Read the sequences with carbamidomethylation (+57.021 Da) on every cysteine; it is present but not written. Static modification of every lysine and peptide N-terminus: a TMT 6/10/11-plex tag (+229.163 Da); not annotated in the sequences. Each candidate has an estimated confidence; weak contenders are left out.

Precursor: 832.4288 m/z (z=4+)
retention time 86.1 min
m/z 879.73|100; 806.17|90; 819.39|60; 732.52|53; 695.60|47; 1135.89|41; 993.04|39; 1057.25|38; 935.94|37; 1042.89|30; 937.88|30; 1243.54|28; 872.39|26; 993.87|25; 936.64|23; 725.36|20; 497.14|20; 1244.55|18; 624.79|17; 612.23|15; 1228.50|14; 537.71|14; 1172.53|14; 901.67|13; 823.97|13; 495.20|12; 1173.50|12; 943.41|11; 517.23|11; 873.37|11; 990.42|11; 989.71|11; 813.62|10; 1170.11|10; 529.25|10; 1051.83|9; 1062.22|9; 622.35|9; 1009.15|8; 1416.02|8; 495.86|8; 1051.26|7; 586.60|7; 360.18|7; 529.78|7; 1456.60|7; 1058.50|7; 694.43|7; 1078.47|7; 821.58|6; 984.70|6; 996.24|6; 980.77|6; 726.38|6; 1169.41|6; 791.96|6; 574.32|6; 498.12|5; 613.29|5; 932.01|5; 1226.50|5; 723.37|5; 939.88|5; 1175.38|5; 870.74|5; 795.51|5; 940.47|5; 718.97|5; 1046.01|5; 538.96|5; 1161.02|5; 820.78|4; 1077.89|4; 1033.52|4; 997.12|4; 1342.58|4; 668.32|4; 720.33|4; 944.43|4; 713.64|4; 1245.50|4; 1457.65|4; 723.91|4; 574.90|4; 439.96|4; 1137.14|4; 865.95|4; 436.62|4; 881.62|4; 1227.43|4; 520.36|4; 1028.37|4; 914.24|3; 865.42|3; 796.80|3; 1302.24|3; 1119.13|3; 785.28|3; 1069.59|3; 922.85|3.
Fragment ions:
m/z 360.18: y3 +GQR
m/z 497.14: y4 +H
m/z 612.23: y5 +D
m/z 725.36: y6 +L
m/z 872.39: y7 +F
m/z 943.41: y8 +A
m/z 529.25: y9++ +N
m/z 1172.53: y10 +D
m/z 1243.54: y11 +A
m/z 1342.58: y12 +V
m/z 1456.60: y13 +N
m/z 517.23: b3 +TAD
m/z 495.20: b5++ +KD
m/z 574.32: b7++ +SA
m/z 624.79: b8++ +T
m/z 668.32: b9++ +S
m/z 732.52: b10++ +Q
m/z 806.17: b11++ +F
m/z 879.73: b12++ +F
m/z 935.94: b13++ +I
m/z 993.04: b14++ +N
m/z 1042.89: b15++ +V
m/z 1135.89: b17++ +AD
m/z 1228.50: b19++ +NA
m/z 1051.83: b25+++
m/z 1226.50: y11-NH3
m/z 1058.50: b6-H2O
m/z 622.35: y11++ or y16+++
m/z 498.12: y4 iso1
m/z 613.29: y5 iso1
m/z 726.38: y6 iso1
m/z 873.37: y7 iso1
m/z 944.43: y8 iso1
m/z 1173.50: y10 iso1
m/z 1227.43: y11-NH3 iso1
m/z 1244.55: y11 iso1
m/z 1457.65: y13 iso1
Best hit: TADKDSATSQFFINVADNAFLDHGQR - 99%
Mods: only the fixed ones | Formula: C140[13C]8H226N38[15N]2O47 | Theoretical neutral mass: 3325.6733 Da | Precursor mass error: +3.8 ppm | Explained intensity: 56% | Cleavages seen: 20 of 25 | Neutral mass: 3325.686 Da | Residues the ladder does not order: T1-D3, K4-D5, S6-A7, G24-Q25

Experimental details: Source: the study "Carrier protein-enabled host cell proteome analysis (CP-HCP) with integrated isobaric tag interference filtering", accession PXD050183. Taxonomy: Escherichia coli. Conditions of this sample: strain: DH5-alpha; material: cell lysate digest; medium: LB broth. Proteins were proteolysed with trypsin. Precursors were fragmented using CID; instrument: Orbitrap Fusion. Expect fragment mass errors of up to 0.5 m/z.